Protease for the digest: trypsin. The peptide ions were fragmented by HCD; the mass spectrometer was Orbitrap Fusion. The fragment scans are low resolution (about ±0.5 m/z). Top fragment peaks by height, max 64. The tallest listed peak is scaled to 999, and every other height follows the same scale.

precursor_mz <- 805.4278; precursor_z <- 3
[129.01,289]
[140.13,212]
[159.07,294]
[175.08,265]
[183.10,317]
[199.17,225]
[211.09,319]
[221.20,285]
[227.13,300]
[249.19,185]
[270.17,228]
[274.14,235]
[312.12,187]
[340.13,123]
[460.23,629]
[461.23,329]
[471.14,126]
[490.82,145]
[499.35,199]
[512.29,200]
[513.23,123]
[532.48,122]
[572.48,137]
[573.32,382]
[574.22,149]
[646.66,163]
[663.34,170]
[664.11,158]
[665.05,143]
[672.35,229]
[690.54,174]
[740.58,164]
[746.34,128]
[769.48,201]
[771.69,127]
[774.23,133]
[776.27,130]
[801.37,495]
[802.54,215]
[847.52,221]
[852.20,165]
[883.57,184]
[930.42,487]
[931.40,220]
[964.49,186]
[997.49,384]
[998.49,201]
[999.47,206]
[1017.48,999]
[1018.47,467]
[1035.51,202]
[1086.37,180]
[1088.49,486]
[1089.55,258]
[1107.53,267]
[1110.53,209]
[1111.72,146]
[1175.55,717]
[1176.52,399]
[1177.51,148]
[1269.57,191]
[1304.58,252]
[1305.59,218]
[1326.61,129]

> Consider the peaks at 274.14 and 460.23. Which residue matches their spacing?
The separation is 186.09, consistent with tryptophan (W) at residue mass 186.08.

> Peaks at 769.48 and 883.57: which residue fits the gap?
Gap: 114.09 | Match: asparagine (N) | Residue mass: 114.04

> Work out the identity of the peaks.
129.01 → b2²⁺
159.07 → imm(W)
175.08 → y1
274.14 → y2
460.23 → y3
499.35 → b11²⁺
512.29 → b5
573.32 → y4
574.22 → y4 iso1
672.35 → y5
690.54 → b15-H2O²⁺
769.48 → b8
801.37 → y6
802.54 → y6 iso1
883.57 → b9
930.42 → y7
931.40 → y7 iso1
997.49 → b11
998.49 → b11 iso1
999.47 → y8-H2O or y19-H2O²⁺
1017.48 → y8
1018.47 → y8 iso1
1088.49 → y9
1089.55 → y9 iso1
1110.53 → b12
1111.72 → b12 iso1
1175.55 → y10
1176.52 → y10 iso1
1304.58 → y11
1305.59 → y11 iso1
1326.61 → b14

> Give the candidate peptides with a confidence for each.
KQAALSGINGGLESASEEVIWVR
P(correct): 99%

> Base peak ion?
m/z: 1017.48 | Ion: y8 | Description: the last 8 residues (SEEVIWVR), charge 1+

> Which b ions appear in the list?
b2, b5, b8, b9, b11, b12 and b14.